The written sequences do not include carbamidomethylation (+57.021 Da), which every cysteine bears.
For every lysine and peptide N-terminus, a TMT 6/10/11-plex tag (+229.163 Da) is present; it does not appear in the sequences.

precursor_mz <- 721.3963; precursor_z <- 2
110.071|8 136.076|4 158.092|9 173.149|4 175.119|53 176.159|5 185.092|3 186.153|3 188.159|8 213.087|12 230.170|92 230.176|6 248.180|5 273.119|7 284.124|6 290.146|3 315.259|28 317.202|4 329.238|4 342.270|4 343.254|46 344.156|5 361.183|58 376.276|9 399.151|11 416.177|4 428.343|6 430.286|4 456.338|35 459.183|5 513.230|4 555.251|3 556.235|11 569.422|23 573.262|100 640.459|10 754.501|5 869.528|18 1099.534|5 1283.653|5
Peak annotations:
y1+	175.12
y2+	290.15
y3+	361.18
y5+	573.26
y10+	1099.53
b1+	343.25
b2+	456.34
b3+	569.42
b4+	640.46
b5+	754.50
b6+	869.53
y1-NH3+	158.09
y2-NH3+	273.12
y3-NH3+	344.16
y4-NH3+	459.18
y5-H2O+	555.25
y5-NH3+	556.24
a1+	315.26
a2+	428.34
internal DP-CO	185.09
internal DP	213.09
internal PDA	284.12
internal DPDA	399.15
tag ion	230.17
Potential peptides:
1. IILANDPDADR - confident, 99%
PTMs: only the fixed ones; Molecular formula: C59[13C]4H105N16[15N]O21; Error: +0.3 ppm; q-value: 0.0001; Measured neutral mass: 1440.778 Da; Stretches of unproven order: P7-D8

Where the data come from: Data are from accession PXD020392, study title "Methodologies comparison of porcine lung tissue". This sample is of Sus scrofa domesticus origin. Proteolysis: trypsin. Fragment spectra were generated by HCD and measured on Orbitrap Fusion Lumos.